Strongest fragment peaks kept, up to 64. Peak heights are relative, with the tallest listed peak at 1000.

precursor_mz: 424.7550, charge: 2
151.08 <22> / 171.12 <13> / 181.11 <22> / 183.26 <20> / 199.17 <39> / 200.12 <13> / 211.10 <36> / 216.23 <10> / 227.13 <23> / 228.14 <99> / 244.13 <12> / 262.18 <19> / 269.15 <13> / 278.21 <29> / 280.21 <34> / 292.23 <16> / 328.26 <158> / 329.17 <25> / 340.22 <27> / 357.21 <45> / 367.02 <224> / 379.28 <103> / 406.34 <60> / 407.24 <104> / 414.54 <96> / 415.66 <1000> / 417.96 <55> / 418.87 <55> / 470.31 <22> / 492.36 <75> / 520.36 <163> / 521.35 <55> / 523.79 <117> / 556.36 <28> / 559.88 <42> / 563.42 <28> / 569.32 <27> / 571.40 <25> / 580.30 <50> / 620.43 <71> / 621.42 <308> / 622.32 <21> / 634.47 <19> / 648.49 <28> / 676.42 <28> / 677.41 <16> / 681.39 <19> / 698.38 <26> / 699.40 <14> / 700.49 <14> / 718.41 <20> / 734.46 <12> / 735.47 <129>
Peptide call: LNEIVEK(+4.03) 99%
Formula: C37H61[2H]4N9O13
Monoisotopic mass: 847.4953 Da
Bond coverage: 6 of 6
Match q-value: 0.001
From protein: Zinc finger MYM-type protein 1 (ZMYM1, Q5SVZ6)
Location: 1128-1134
Species: Homo sapiens
Order not shown by the fragments: none
Peak labels:
151.08 <22> y1 / 171.12 <13> ? / 181.11 <22> ? / 183.26 <20> ? / 199.17 <39> ? / 200.12 <13> ? / 211.10 <36> b2-NH3 / 216.23 <10> ? / 227.13 <23> ? / 228.14 <99> b2 / 244.13 <12> ? / 262.18 <19> ? / 269.15 <13> ? / 278.21 <29> ? / 280.21 <34> y2 / 292.23 <16> ? / 328.26 <158> ? / 329.17 <25> ? / 340.22 <27> b3-NH3 / 357.21 <45> b3 / 367.02 <224> ? / 379.28 <103> y3 / 406.34 <60> ? / 407.24 <104> ? / 414.54 <96> ? / 415.66 <1000> p-H2O++ / 417.96 <55> ? / 418.87 <55> ? / 470.31 <22> b4 / 492.36 <75> y4 / 520.36 <163> ? / 521.35 <55> ? / 523.79 <117> ? / 556.36 <28> ? / 559.88 <42> ? / 563.42 <28> ? / 569.32 <27> b5 / 571.40 <25> ? / 580.30 <50> ? / 620.43 <71> ? / 621.42 <308> y5 / 622.32 <21> y5 isotope / 634.47 <19> ? / 648.49 <28> ? / 676.42 <28> ? / 677.41 <16> ? / 681.39 <19> ? / 698.38 <26> b6 / 699.40 <14> b6 isotope / 700.49 <14> ? / 718.41 <20> ? / 734.46 <12> ? / 735.47 <129> y6

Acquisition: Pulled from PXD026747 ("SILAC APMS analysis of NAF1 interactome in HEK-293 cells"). The analysed material came from Homo sapiens. enzyme=trypsin. Acquisition instrument: LTQ Orbitrap Elite. Expect fragment mass errors of up to 0.5 m/z.